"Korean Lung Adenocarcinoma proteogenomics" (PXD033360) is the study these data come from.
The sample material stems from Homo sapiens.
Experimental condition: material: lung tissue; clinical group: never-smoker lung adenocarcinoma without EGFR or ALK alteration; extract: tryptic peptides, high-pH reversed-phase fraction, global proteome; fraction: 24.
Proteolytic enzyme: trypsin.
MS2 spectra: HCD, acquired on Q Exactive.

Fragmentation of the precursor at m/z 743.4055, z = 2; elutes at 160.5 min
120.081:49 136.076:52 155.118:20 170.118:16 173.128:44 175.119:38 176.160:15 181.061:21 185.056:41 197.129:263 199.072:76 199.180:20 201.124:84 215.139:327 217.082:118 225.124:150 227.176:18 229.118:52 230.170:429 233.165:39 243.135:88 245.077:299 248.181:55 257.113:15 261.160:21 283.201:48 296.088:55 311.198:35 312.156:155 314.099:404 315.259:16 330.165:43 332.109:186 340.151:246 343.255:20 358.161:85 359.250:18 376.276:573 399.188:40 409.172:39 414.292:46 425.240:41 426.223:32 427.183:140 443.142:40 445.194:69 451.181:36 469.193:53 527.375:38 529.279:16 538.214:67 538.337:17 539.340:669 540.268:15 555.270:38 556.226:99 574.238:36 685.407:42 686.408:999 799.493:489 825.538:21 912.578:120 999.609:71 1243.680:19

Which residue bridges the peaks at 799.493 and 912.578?
Observed 113.085, residue mass 113.084, matched to leucine or isoleucine (L/I).

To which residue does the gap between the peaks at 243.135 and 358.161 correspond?
It works out to 115.026, which fits aspartate (D) (residue mass 115.027).

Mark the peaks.
y1 +K[+229.1629] 376.28
y2 +Y 539.34
y3 +F 686.41
y4 +I 799.49
y5 +L 912.58
y6 +S 999.61
y8 +DE 1243.68
b2 +EI 243.14
b3 +D 358.16
b5 +ES 574.24
y1-NH3 359.25
b2-H2O 225.12
b3-H2O 340.15
b4-H2O 469.19
b5-H2O 556.23
a2 215.14
a3 330.17
int SL-CO 173.13
int ES-H2O 199.07
int LI-CO 199.18
int SL 201.12
int ES 217.08
int LI 227.18
int ID 229.12
int IF-CO 233.17
int DE 245.08
int IF 261.16
int DES-H2O 314.10
int DES 332.11
int IDES 445.19
F immonium 120.08
Y immonium 136.08
tag ion 230.17

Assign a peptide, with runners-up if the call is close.
1. EIDESLIFYK[+229.1629] (prob. 99%)